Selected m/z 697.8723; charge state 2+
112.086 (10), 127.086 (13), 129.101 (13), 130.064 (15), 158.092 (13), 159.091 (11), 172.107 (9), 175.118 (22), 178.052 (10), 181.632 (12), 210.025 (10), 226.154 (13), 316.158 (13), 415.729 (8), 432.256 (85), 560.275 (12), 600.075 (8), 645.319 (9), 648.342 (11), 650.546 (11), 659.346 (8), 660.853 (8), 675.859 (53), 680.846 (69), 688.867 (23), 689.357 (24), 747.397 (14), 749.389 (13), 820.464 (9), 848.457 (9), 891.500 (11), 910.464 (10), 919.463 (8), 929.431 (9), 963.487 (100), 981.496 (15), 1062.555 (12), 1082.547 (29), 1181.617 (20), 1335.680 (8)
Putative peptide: (+57.02)-RVTAYTVDVTGR
Match confidence: 0.85
Cleavages seen: 10 of 11
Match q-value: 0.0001
Protein: AHNAK nucleoprotein (Ahnak, E9Q616)
Organism: Mus musculus
Measured neutral mass: 1393.730 Da
Fragment annotation: 112.086: imm. R-NH3; 158.092: y(1)-NH3; 175.118: y(1); 316.158: y(3)-NH3; 415.729: b(7)-H2O^2; 432.256: y(4); 648.342: b(5); 688.867: prec-H2O^2; 689.357: prec-NH3^2; 747.397: y(7); 749.389: b(6); 820.464: a(7); 848.457: b(7); 910.464: y(8); 963.487: b(8); 981.496: y(9); 1062.555: b(9); 1082.547: y(10); 1181.617: y(11)

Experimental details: Taxonomy: Mus musculus. Cleavage enzyme: trypsin. The peptide ions were fragmented by HCD; the mass spectrometer was Orbitrap Eclipse.